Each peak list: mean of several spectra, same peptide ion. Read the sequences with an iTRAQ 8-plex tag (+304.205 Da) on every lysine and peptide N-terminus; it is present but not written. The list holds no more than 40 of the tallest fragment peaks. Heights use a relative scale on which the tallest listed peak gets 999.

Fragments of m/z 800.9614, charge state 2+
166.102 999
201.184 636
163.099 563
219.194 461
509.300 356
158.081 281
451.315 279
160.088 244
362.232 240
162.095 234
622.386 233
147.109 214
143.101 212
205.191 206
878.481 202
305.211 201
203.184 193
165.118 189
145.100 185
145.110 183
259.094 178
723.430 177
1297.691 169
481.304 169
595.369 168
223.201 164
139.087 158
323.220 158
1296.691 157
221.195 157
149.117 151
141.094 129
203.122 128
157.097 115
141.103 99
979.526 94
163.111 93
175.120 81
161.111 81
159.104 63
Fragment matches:
mz,ion
305.211,whole tag
362.232,b1
451.315,y1
481.304,a2
509.300,b2
595.369,y3
622.386,b3
723.430,b4
878.481,y6
979.526,y7
Best candidate: GFITPADGSK
Certainty: 99%
Matched intensity: 24%; Cleavages seen: 6 of 9; Protein: Cold shock-like protein CspC (cspC, P0A9Y6); Protein positions: 18-27; Protein's organism: Escherichia coli

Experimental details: The analysed material came from Escherichia coli. Fragmentation was done with HCD.